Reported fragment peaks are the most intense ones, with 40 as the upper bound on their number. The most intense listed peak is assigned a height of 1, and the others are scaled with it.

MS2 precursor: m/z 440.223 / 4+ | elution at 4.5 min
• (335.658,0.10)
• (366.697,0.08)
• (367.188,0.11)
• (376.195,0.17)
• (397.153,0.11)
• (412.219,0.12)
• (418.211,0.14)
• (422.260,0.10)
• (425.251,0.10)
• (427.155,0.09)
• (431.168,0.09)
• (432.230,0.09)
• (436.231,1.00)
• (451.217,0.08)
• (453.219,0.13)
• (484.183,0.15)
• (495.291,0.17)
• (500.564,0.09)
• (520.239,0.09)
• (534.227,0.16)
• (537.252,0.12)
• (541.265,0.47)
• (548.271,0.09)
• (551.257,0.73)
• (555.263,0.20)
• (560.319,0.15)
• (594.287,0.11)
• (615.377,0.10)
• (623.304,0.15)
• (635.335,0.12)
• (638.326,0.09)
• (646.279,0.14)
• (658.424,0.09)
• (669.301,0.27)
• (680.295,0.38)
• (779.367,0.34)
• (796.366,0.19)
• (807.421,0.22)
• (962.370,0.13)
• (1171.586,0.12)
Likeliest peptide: QLKSDSHGPKEDGGFR [strong]
Elemental formula: C74H116N24O26; Theoretical neutral mass: 1756.8493 Da; Intensity explained: 50%; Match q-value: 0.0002; Protein: Cytoskeleton-associated protein 4 (CKAP4, Q07065); Position in protein: 379-394; Species: Homo sapiens; Observed mass: 1756.863 Da; Order taken from the database: Q1-S6, H7-G8, P9-K10, G13-R16
What each peak is: y4+ at 436.23 | y5+ at 551.26 | y6+ at 680.30 | y8++ at 453.22 | y10+++ at 367.19 | y5-NH3+ at 534.23 | y10-H2O++ at 541.27 | b7-NH3+ at 779.37 | b8-H2O++ at 418.21 | GPKE internal at 412.22 | SDSH internal at 427.16

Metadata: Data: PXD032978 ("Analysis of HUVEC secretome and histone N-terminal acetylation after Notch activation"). This sample is of Homo sapiens origin. The study asks how stimulation of Notch signalling changes the secretome and histone N-terminal acetylation of human umbilical vein endothelial cells. Cells were lentivirally transduced with a Notch intracellular domain overexpression construct or an empty-vector control. Conditioned medium (n=6) and histone-enriched fractions (n=2, analytical triplicates) were analysed by shotgun proteomics. Sample conditions: strain: HUVEC; method: timsTOF Pro DDA-PASEF positive mode, C18 nanoLC. The proteins were cleaved with trypsin.